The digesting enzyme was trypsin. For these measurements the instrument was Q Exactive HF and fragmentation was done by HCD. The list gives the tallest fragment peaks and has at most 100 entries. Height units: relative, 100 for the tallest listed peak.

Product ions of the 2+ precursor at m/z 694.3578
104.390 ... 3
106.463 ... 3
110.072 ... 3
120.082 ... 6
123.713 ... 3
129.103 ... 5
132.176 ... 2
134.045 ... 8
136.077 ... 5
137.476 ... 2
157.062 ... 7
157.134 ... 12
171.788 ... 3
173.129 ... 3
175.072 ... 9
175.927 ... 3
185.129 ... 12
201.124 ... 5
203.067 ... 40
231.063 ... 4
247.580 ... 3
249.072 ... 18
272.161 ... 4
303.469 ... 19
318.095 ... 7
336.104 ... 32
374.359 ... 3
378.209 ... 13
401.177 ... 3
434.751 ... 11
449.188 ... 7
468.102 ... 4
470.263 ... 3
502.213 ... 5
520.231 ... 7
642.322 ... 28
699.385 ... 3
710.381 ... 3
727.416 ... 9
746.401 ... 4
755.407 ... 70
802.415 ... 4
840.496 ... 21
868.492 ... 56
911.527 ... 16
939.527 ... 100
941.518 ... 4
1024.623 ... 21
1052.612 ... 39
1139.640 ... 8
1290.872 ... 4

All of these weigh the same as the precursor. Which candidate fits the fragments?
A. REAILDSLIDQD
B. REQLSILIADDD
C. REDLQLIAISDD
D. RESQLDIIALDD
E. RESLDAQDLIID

C
Totals of matched b and y ions: 2 for A, 6 for B, 16 for C, 3 for D and 1 for E.

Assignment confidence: 99%
Explained peaks:
- 939.527: b8
- 755.407: b6
- 868.492: b7
- 203.067: internal-SD
- 1052.612: b9
- 336.104: y3
- 642.322: b5
- 1024.623: a9
- 840.496: a7
- 249.072: y2
- 911.527: a8
- 378.209: b6^2
- 157.134: internal-IA-CO
- 185.129: internal-IA
- 434.751: b7^2
- 175.072: internal-SD-CO
- 727.416: a6
- 1139.640: b10
- 134.045: y1
- 520.231: y5
- 318.095: y3-H2O
- 449.188: y4
- 201.124: internal-IS
- 502.213: y5-H2O
- 231.063: y2-H2O
- 746.401: y7
- 272.161: internal-AIS
- 401.177: b3
- 173.129: internal-IS-CO
- 470.263: b8^2